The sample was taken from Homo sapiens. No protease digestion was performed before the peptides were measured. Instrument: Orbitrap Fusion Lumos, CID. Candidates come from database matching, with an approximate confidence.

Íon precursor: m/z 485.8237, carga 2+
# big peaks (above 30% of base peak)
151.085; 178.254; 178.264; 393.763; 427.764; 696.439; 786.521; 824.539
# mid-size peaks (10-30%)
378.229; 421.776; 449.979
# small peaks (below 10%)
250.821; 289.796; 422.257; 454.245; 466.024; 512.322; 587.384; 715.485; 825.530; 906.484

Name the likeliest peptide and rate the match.
#1 AIAKQALKK (99%)

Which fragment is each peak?
393.763 y7++; 512.322 b5; 587.384 y5; 696.439 b7; 715.485 y6; 786.521 y7; 824.539 b8

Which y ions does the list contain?
y5, y6 and y7.

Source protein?
N-lysine methyltransferase KMT5A (KMT5A, Q9NQR1), residues 192 to 200.

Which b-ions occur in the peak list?
b5, b7 and b8.

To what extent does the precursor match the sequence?
The calculated m/z is 485.8240, so the error is -0.7 ppm.